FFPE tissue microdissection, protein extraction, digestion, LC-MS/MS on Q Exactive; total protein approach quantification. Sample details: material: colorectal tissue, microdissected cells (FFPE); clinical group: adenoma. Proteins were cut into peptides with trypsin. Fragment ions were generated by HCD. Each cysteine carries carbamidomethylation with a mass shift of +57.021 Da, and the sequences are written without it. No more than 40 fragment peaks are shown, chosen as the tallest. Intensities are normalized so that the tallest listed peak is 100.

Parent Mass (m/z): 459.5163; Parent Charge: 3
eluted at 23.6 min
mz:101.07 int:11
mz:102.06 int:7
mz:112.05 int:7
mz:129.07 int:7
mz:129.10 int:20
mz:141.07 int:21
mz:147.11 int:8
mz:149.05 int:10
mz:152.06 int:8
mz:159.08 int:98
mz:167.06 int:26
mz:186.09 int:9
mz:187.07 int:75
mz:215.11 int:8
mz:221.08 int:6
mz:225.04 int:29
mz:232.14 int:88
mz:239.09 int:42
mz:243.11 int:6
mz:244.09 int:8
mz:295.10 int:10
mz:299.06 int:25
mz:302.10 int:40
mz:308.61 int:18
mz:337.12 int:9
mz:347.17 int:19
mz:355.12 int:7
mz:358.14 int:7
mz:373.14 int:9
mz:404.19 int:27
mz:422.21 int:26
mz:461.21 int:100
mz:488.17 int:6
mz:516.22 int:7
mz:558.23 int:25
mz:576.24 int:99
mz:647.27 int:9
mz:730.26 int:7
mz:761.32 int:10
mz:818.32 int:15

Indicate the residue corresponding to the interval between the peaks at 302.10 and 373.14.
Gap: 71.04 | Match: alanine (A) | Residue mass: 71.04

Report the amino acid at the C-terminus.
R, arginine.

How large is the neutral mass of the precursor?
1375.527 Da = 3 × (m/z − 1.00728).

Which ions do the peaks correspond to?
internal-AG-CO at 101.07 | internal-AG at 129.07 | a2 at 159.08 | internal-AGG at 186.09 | b2 at 187.07 | y2-NH3 at 215.11 | y2 at 232.14 | internal-AGGG at 243.11 | internal-DAG at 244.09 | b3 at 302.10 | y3 at 347.17 | b4-H2O at 355.12 | b4 at 373.14 | y4 at 404.19 | y5 at 461.21 | b5 at 488.17 | y6-H2O at 558.23 | y6 at 576.24 | y7 at 647.27 | b9 at 730.26 | y9 at 761.32

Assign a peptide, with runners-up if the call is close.
DADADAGGGADGGDGR, 0.99

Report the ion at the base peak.
At m/z 461.21: y5, corresponding to the last 5 residues (GGDGR), charge 1+.

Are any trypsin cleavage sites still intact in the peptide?
None were missed.